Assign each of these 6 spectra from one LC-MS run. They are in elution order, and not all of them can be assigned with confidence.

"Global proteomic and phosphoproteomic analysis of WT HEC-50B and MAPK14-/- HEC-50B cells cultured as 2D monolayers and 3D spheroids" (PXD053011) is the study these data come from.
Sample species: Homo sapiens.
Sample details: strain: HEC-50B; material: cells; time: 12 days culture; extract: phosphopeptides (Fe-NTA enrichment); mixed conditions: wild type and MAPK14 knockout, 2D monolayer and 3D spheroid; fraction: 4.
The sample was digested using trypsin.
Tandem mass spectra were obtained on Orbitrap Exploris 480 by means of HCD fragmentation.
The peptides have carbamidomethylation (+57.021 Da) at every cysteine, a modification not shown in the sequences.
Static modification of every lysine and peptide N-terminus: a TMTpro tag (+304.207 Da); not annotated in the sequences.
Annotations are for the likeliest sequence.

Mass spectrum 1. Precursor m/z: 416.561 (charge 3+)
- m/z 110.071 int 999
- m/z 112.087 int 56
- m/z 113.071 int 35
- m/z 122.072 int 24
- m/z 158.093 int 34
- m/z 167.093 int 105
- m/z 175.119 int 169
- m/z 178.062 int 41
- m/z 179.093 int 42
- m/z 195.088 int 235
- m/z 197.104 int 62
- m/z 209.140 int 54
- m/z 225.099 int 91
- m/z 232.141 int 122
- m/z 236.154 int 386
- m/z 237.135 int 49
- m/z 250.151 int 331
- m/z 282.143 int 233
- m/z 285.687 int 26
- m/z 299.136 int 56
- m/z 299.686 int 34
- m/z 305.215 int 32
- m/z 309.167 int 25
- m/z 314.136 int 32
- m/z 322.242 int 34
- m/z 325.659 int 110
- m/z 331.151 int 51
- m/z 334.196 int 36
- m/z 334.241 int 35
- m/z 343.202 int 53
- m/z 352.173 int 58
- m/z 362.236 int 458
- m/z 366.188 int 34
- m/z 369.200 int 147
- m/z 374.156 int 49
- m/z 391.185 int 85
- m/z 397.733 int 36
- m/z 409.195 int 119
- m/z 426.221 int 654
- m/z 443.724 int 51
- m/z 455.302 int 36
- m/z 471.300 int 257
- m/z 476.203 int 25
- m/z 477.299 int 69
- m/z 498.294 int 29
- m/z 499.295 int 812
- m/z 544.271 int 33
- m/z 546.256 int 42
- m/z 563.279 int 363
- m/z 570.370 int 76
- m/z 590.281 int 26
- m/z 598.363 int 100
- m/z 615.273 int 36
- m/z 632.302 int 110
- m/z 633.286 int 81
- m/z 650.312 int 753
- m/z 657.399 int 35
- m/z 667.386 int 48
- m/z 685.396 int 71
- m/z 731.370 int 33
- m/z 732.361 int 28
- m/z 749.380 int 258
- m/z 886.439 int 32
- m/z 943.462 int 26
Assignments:
175.119 → y(1)
232.141 → y(2)
369.200 → y(3)
426.221 → y(4)
563.279 → y(5)
282.143 → y(5)^2
650.312 → y(6)
325.659 → y(6)^2
749.380 → y(7)
886.439 → y(8)
443.724 → y(8)^2
362.236 → b(1)
499.295 → b(2)
250.151 → b(2)^2
598.363 → b(3)
299.686 → b(3)^2
685.396 → b(4)
343.202 → b(4)^2
158.093 → y(1)-NH3
352.173 → y(3)-NH3
409.195 → y(4)-NH3
546.256 → y(5)-NH3
632.302 → y(6)-H2O
633.286 → y(6)-NH3
731.370 → y(7)-H2O
366.188 → y(7)-H2O^2
667.386 → b(4)-H2O
334.196 → b(4)-H2O^2
334.241 → a(1)
471.300 → a(2)
570.370 → a(3)
657.399 → a(4)
167.093 → internal HG-CO
195.088 → internal HG
197.104 → internal SH-CO
209.140 → internal HV-CO
225.099 → internal SH
237.135 → internal HV
110.071 → H immonium
112.087 → R-NH3 immonium
305.215 → intact tag
Ranked matches:
  GHVSHGHGR, 99%

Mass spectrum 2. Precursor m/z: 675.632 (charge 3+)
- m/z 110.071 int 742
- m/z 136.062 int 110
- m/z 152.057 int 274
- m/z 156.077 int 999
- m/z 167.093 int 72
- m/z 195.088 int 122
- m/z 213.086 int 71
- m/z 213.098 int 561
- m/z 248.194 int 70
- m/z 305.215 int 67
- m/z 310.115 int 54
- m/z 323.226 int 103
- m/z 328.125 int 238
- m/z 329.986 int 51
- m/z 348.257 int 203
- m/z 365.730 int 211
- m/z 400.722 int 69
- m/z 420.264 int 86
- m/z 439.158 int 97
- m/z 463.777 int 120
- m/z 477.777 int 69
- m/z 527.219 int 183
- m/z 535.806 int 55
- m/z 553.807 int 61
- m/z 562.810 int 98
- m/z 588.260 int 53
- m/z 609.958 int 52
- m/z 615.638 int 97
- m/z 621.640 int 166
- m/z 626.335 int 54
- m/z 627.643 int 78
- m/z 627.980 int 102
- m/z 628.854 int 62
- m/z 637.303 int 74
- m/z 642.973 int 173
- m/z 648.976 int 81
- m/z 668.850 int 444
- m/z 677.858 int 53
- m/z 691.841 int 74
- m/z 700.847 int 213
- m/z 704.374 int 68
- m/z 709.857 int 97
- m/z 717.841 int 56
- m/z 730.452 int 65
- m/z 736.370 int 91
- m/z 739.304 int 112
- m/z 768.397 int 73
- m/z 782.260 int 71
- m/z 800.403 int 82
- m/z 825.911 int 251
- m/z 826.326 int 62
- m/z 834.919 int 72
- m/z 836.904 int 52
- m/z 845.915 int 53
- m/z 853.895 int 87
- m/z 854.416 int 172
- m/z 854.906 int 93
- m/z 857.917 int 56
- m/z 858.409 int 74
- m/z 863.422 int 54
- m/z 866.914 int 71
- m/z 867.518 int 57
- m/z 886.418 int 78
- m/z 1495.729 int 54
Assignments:
156.077 → y(1)
213.098 → y(2)
328.125 → y(3)
527.219 → y(5)
739.304 → y(7)
826.326 → y(8)
195.088 → y(2)-H2O
310.115 → y(3)-H2O
439.158 → y(4)-NH3
730.452 → b(4)-H3PO4
365.730 → b(4)-H3PO4^2
867.518 → b(5)-H3PO4
477.777 → b(6)-H3PO4^2
700.847 → b(10)-H3PO4^2
736.370 → b(11)-H3PO4^2
800.403 → b(12)-H3PO4^2
857.917 → b(13)-H3PO4^2
886.418 → b(14)-H3PO4^2
642.973 → precursor-H3PO4^3
213.086 → internal PD
110.071 → H immonium
305.215 → intact tag
Ranked matches:
  SRLS(+79.97)HSM(+15.99)SPDAQDGH, 55%
  S(+79.97)RLSHSM(+15.99)SPDAQDGH, 40%
The doubt is over which residue is modified.

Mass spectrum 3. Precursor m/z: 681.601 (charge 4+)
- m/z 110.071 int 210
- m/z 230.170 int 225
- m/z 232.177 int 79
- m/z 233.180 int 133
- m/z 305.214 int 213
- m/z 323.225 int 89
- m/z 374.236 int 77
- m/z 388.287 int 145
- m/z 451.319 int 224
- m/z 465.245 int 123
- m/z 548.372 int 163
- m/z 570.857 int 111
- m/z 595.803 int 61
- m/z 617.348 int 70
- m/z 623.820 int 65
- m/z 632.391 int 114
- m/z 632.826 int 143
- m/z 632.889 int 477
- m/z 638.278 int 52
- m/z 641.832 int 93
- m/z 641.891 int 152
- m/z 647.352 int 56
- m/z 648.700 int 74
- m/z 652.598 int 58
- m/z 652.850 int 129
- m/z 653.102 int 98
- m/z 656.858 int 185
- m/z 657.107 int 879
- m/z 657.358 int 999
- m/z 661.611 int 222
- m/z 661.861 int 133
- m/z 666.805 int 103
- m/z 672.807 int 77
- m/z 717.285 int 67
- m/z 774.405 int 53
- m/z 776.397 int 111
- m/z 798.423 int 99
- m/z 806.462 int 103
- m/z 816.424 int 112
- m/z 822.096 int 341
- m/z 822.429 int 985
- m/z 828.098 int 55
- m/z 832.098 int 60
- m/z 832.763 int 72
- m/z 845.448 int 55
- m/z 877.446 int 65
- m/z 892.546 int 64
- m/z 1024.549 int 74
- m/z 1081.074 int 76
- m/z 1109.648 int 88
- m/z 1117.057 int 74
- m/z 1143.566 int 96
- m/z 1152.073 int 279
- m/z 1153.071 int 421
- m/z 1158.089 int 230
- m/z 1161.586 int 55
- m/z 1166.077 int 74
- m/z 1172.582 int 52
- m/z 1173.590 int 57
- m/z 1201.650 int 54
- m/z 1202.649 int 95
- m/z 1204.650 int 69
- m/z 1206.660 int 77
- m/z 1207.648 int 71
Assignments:
451.319 → y(1)
570.857 → y(4)^2
806.462 → y(8)^2
617.348 → y(10)^3
465.245 → b(1)
1024.549 → y(12)-H3PO4^2
647.352 → b(3)-H3PO4
776.397 → b(4)-H3PO4
877.446 → b(5)-H3PO4
657.107 → precursor-H3PO4^4
110.071 → H immonium
305.214 → intact tag
657.358 → precursor-H3PO4^4+i
Ranked matches:
  CLS(+79.97)ETHGEREPCKK, 85%
  CLSET(+79.97)HGEREPCKK, 10%
The doubt is over which residue is modified.

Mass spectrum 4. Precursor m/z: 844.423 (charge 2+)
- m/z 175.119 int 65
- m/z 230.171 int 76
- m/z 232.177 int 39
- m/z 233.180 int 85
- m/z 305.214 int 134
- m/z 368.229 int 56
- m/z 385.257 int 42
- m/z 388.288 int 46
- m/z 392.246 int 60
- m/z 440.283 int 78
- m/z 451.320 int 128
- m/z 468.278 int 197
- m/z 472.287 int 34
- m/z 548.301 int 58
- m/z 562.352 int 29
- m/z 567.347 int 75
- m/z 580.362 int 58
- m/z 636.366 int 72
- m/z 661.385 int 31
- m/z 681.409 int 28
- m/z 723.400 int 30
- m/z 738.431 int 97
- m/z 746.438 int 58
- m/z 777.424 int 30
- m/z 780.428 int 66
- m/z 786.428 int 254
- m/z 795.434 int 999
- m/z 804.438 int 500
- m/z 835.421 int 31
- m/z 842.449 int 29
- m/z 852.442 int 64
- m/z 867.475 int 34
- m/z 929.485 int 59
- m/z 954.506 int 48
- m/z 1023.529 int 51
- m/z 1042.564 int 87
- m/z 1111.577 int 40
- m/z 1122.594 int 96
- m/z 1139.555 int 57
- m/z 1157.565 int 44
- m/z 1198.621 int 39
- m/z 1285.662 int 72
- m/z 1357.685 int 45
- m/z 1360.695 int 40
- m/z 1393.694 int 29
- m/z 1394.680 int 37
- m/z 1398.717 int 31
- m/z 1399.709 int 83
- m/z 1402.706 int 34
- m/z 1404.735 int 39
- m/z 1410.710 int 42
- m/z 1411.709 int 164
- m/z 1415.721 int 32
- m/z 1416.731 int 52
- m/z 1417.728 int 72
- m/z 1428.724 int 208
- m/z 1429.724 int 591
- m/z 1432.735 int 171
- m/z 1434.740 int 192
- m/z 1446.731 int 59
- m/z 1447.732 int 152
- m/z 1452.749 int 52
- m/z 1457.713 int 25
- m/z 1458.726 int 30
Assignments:
175.119 → y(1)
385.257 → y(3)
472.287 → y(4)
842.449 → y(7)
929.485 → y(8)
1042.564 → y(9)
392.246 → b(1)
368.229 → y(3)-NH3
1111.577 → y(10)-H3PO4
1198.621 → y(11)-H3PO4
548.301 → b(3)-H3PO4
661.385 → b(4)-H3PO4
795.434 → precursor-H3PO4^2
835.421 → precursor-H2O^2
305.214 → intact tag
Ranked matches:
  SSS(+79.97)LSQNQSPLR, 75%
  SS(+79.97)SLSQNQSPLR, 20%
The doubt is over which residue is modified.
Further peaks fit a co-eluting peptide: YVS(+79.97)SEGTEK/2 at m/z 844.43, with y(1) 451.320, b(2) 567.347, y(2) 580.362, y(3) 681.409, y(4) 738.431, y(5) 867.475, y(6) 954.506

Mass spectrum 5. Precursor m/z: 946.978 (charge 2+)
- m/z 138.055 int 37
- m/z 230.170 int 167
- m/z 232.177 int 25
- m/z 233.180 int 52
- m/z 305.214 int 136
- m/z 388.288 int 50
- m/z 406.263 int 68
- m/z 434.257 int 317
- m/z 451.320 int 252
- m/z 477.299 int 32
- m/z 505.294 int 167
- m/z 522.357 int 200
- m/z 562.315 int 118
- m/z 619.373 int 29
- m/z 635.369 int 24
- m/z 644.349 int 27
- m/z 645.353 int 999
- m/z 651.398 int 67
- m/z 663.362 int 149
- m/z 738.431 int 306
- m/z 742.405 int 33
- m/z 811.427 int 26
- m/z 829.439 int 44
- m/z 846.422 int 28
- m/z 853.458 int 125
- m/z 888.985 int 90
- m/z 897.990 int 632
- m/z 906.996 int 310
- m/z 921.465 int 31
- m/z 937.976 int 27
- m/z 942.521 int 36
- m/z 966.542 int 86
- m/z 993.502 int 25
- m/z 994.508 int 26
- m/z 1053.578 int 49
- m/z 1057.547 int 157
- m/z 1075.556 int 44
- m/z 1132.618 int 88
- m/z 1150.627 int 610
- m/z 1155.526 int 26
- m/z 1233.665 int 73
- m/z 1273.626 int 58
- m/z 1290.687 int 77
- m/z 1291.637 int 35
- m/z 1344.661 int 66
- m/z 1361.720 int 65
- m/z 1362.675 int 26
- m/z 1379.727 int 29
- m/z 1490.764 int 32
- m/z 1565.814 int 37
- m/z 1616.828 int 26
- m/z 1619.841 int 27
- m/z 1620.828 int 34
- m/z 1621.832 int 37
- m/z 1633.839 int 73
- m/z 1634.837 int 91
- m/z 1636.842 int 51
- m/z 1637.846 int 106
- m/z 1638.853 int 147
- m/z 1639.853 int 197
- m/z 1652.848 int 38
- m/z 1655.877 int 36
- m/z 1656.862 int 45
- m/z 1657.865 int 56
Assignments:
451.320 → y(1)
522.357 → y(2)
651.398 → y(3)
738.431 → y(4)
853.458 → y(5)
966.542 → y(6)
1053.578 → y(7)
1150.627 → y(8)
434.257 → b(1)
505.294 → b(2)
562.315 → b(3)
1155.526 → b(8)
1132.618 → y(8)-H2O
1233.665 → y(9)-H3PO4
1290.687 → y(10)-H3PO4
1361.720 → y(11)-H3PO4
645.353 → b(4)-H3PO4
742.405 → b(5)-H3PO4
829.439 → b(6)-H3PO4
942.521 → b(7)-H3PO4
1057.547 → b(8)-H3PO4
1273.626 → b(10)-H3PO4
1344.661 → b(11)-H3PO4
406.263 → a(1)
477.299 → a(2)
897.990 → precursor-H3PO4^2
937.976 → precursor-H2O^2
305.214 → intact tag
Ranked matches:
  EAGT(+79.97)PSLDSEAK, 90%
  EAGTPS(+79.97)LDSEAK, 5%
The doubt is over which residue is modified.

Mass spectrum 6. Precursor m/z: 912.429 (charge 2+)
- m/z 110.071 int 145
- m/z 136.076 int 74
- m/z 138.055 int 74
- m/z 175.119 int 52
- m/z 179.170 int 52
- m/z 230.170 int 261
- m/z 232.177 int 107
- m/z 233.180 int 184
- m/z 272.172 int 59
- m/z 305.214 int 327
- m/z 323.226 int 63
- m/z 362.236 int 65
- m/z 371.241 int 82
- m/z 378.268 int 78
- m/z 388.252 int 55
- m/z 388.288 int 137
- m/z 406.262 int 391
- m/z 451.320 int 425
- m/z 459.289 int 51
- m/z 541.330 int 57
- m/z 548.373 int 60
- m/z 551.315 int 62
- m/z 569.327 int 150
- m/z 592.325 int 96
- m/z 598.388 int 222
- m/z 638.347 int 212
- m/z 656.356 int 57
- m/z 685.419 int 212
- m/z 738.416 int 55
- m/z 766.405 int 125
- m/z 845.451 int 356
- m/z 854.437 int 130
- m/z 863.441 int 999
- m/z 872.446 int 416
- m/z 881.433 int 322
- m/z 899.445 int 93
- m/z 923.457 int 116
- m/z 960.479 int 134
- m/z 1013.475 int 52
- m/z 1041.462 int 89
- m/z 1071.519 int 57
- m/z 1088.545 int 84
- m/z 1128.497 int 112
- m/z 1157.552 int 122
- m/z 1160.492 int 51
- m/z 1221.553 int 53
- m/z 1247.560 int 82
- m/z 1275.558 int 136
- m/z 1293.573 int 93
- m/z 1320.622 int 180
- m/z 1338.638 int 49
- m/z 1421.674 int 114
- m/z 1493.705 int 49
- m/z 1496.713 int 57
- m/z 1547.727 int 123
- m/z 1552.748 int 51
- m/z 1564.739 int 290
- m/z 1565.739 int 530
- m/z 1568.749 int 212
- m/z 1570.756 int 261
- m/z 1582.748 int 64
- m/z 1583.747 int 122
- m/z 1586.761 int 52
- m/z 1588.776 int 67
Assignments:
451.320 → y(1)
598.388 → y(2)
685.419 → y(3)
845.451 → y(4)
960.479 → y(5)
1088.545 → y(6)
406.262 → b(1)
569.327 → b(2)
1071.519 → y(6)-NH3
1157.552 → y(7)-H3PO4
1320.622 → y(8)-H3PO4
551.315 → b(2)-H2O
638.347 → b(3)-H3PO4
766.405 → b(4)-H3PO4
881.433 → b(5)-H3PO4
1041.462 → b(6)-H3PO4
1128.497 → b(7)-H3PO4
1275.558 → b(8)-H3PO4
378.268 → a(1)
541.330 → a(2)
863.441 → precursor-H3PO4^2
136.076 → Y immonium
305.214 → intact tag
Ranked matches:
  TYS(+79.97)QDCSFK, 99%